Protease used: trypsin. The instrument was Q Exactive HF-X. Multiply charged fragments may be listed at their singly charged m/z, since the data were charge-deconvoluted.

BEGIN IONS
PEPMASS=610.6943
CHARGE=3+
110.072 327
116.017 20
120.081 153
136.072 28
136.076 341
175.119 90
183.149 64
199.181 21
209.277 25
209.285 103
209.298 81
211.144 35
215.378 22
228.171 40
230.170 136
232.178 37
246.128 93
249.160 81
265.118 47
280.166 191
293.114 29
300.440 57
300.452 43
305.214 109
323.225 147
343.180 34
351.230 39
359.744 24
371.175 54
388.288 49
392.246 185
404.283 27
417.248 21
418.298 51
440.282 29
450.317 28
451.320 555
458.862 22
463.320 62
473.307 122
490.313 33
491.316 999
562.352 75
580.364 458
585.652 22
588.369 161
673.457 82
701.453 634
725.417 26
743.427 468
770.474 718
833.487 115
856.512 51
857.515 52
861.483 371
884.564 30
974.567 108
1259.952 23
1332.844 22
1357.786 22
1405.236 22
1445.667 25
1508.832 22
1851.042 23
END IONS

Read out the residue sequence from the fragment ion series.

Taking the precursor at m/z 610.6943 with its charge of 3+, we get a neutral mass of 1829.061 Da.

In the y series, reading runs from the C-terminus and begins at water plus a proton (19.018):
y1 451.320: +432.302 = K(+304.21)
y2 580.364: +129.044 = E
y3 743.427: +163.063 = Y
y4 856.512: +113.085 = L/I
Last y -> MH+ (whole peptide): 973.56 = an unassigned stretch

b ions read from the N-terminal end; the starting point is a proton (1.007):
b1 392.246: +391.239 = S with the terminal +304.21
b2 491.316: +99.070 = V
b3 588.369: +97.053 = P
b4 701.453: +113.084 = L/I
b5 861.483: +160.030 = C(+57.02)
b6 974.567: +113.084 = L/I

We match the spectrum to (+304.21)-SVPLC(+57.02)ILYEK(+304.21), calculated mass 1829.062 Da. The ladders do not distinguish L from I.

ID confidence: very high
Marked peaks: 136.076 = imm Y; 183.149 = int(PL-CO); 211.144 = int(PL); 265.118 = int(YE-CO); 293.114 = int(YE); 305.214 = whole tag; 371.175 = int(PLC(+57.02)); 392.246 = b1; 451.320 = y1; 463.320 = a2; 473.307 = b2-H2O; 491.316 = b2; 562.352 = y2-H2O; 580.364 = y2; 588.369 = b3; 673.457 = a4; 701.453 = b4; 725.417 = y3-H2O; 743.427 = y3; 833.487 = a5; 856.512 = y4; 857.515 = y4 isotope; 861.483 = b5; 974.567 = b6